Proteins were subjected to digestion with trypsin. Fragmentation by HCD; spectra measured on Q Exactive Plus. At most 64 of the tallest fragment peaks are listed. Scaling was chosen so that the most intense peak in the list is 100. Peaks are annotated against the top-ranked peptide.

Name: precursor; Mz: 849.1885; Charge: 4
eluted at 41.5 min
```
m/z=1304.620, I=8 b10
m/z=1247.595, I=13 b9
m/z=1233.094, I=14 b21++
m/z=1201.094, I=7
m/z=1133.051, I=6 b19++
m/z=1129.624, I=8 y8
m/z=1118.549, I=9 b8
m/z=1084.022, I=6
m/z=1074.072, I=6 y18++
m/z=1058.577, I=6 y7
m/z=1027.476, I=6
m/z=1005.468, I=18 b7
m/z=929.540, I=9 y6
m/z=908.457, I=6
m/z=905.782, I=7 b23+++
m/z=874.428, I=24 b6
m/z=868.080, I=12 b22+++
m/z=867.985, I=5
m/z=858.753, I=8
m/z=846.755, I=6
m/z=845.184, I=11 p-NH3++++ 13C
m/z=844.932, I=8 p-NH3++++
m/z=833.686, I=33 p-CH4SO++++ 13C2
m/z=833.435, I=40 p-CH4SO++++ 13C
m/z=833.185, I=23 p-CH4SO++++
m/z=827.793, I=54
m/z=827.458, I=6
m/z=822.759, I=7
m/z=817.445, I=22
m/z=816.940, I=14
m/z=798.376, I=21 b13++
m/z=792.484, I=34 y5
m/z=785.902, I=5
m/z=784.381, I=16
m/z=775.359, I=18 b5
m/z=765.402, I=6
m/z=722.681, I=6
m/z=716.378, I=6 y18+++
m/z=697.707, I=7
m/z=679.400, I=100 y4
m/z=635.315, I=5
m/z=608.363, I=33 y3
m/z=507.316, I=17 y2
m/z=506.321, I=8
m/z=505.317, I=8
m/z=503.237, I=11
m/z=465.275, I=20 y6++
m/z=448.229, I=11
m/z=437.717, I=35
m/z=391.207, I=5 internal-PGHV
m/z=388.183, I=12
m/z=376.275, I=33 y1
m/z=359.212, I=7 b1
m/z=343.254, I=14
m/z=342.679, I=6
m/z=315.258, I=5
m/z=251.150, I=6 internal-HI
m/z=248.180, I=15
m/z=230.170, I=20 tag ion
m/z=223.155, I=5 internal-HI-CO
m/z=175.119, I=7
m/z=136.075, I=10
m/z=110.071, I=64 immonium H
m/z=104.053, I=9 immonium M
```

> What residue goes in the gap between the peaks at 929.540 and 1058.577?
The gap is 129.037, which matches glutamate (E), residue mass 129.043.

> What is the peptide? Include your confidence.
[TMT6plex]-EAGC[Carbamidomethyl]QVMIEGPGHVPM[Oxidation]NLVAEHIATMK[TMT6plex] (confidence 99%)

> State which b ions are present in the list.
b1, b5, b6, b7, b8, b9, b10, b13, b19, b21, b22 and b23.

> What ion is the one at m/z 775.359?
At m/z 775.359 the ion is b5, which denotes the first 5 residues (EAGCQ), charge 1+.